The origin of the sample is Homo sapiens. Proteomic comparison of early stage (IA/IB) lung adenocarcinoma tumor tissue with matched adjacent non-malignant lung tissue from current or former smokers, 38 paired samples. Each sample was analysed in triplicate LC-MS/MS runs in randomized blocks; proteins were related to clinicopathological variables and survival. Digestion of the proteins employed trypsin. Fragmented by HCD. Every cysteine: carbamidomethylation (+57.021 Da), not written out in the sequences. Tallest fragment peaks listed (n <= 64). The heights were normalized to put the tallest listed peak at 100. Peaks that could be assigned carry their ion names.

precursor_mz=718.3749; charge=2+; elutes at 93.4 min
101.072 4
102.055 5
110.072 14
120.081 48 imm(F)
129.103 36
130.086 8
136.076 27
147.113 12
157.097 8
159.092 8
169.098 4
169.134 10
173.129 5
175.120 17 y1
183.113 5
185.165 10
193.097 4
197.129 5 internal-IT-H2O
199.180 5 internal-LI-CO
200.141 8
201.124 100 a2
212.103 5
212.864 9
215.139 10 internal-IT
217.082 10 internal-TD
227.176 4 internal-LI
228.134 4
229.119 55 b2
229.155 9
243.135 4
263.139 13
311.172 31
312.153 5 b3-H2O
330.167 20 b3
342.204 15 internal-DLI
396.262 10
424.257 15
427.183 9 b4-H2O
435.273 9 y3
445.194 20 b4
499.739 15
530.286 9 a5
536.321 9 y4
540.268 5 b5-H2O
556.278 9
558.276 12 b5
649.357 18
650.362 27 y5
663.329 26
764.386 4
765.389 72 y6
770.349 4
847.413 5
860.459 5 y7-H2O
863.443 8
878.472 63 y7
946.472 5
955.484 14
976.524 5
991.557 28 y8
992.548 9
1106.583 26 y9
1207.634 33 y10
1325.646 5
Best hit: DITDLIN(deam)NTFIR
Assignment confidence: confident
Next best: none in contention
Modifications: deamidation on N7 | Monoisotopic mass: 1434.7355 Da | Bond coverage: 9 of 11 | Source protein: Sortilin (SORT1, Q99523) | Organism: Homo sapiens | Measured neutral mass: 1434.735 Da